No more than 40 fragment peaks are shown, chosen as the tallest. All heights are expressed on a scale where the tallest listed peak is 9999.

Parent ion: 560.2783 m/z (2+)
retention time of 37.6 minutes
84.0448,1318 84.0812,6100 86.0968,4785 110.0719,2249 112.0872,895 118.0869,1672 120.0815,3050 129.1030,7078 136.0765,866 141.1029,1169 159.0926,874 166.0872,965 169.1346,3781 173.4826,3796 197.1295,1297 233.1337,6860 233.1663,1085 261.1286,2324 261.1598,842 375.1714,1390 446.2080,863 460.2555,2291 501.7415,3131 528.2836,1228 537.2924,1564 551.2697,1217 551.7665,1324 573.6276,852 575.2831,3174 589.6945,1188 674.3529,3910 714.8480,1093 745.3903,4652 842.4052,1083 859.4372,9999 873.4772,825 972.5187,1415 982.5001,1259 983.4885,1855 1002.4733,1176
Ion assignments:
  859.4372 y8
  233.1337 a2
  86.0968 L/I immonium
  745.3903 y7
  674.3529 y6
  575.2831 y5
  501.7415 b9^2
  261.1286 b2
  460.2555 y4
  118.0869 y1
  972.5187 y9
  375.1714 b3
  551.7665 p-NH3^2
  197.1295 b2-CH4SO
  528.2836 p-CH4SO^2
  1002.4733 b9
  842.4052 y8-NH3
  112.0872 R-NH3 immonium
  446.2080 b4
Possible sequences:
  M(+15.99)LNAVDRDAV: 99%
Mods: oxidation on M1
Elemental formula: C45H78N14O17S
Share of listed intensity explained: 55%
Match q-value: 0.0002
Species: Homo sapiens

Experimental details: The sample comes from Homo sapiens. Experimental condition: run type: fraction series; strain: SK-N-MC expressing HLA-A*02:01; material: cells; health: Ewing sarcoma; treatment: interferon gamma; dose: 100 IU/mL; time: 24 h; extract: HLA class I peptides (bb7.2 immunoprecipitation); fraction: 5. The peptides were not produced by a protease digestion step. Tandem mass spectra were obtained on Orbitrap Fusion by means of HCD fragmentation.